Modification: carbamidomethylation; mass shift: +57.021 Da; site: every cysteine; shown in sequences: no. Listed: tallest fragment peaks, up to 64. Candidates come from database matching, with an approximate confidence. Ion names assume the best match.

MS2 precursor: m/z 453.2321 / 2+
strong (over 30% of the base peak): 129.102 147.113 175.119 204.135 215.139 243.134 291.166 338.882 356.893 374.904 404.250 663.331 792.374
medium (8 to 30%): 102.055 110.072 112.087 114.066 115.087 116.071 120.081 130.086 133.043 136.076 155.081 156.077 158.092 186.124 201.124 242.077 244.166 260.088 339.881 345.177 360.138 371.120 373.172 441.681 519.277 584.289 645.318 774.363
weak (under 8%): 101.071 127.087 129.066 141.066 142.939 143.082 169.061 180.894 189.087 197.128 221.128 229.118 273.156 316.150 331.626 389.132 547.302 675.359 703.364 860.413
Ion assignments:
y1	147.113
y2	204.135
y3	291.166
y4	404.250
y5	519.277
y7	663.331
y8	792.374
b2	243.134
y1-H2O	129.102
y1-NH3	130.086
y2-H2O	186.124
y3-H2O	273.156
y7-H2O	645.318
y8-H2O	774.363
a2	215.139
GSD-H2O internal	242.077
GSD internal	260.088
SDL internal	316.150
GSDL internal	373.172
EGSD internal	389.132
Imm-E	102.055
First choice: IEGSDLSGK, probability 99%
Molecular formula: C37H64N10O16 | Intensity explained: 53% | Backbone bonds with an ion: 7 of 8 | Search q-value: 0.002 | Source protein: Pro-epidermal growth factor (Egf, P07522) | Observed mass: 904.450 Da | Specificity: one end was not made by the enzyme | Residues whose order the peaks leave open: G3-S4

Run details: The sample under study is from Rattus norvegicus. The sample: method: nanoLC-MS/MS, data-dependent acquisition, label-free. Protein cleavage by trypsin.